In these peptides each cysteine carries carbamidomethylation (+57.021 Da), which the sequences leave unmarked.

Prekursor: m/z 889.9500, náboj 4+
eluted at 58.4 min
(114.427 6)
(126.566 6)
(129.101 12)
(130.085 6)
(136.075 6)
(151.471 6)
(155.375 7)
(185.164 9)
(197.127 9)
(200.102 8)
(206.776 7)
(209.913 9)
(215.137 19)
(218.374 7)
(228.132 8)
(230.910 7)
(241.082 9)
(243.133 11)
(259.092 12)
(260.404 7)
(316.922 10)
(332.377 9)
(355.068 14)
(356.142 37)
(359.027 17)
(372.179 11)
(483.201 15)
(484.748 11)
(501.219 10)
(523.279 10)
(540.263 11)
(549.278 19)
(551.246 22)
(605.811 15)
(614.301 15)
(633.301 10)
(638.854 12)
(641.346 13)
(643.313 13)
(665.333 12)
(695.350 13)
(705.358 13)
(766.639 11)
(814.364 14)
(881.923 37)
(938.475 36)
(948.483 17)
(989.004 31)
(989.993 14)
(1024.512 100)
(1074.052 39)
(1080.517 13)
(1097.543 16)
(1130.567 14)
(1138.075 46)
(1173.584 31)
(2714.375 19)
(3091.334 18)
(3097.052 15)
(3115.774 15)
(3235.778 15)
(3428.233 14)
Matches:
1. QSKPVTTPEEIAQVATISANGDKEIGNIISDAMK selected as M+1 90%
Elemental formula: C151H255N41O55S; Explained intensity: 61%; From protein: 60 kDa heat shock protein, mitochondrial (HSPD1, P10809); Residues: 158-191; Taxon: Homo sapiens; Precursor neutral mass: 3555.771 Da (M+1 peak)
Assigned peaks: 129.101 = y1-H2O; 130.085 = y1-NH3; 197.127 = internal PV; 200.102 = internal AQ; 215.137 = internal TI; 228.132 = internal QV; 241.082 = internal EE-H2O; 243.133 = internal EI; 259.092 = internal EE; 356.142 = internal PEE; 484.748 = b9^2+; 523.279 = b5-NH3; 540.263 = b10-H2O^2+; 549.278 = b10^2+; 551.246 = y5; 605.811 = b11^2+; 641.346 = b12^2+; 705.358 = b13^2+; 881.923 = y17^2+; 938.475 = y18^2+; 948.483 = y9; 989.004 = y19^2+; 1024.512 = y20^2+; 1074.052 = y21^2+; 1080.517 = b10-NH3; 1097.543 = b10; 1138.075 = y22^2+; 1173.584 = y23^2+

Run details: Taxonomy: Homo sapiens. The proteins were cleaved with trypsin. Fragmentation was done with HCD.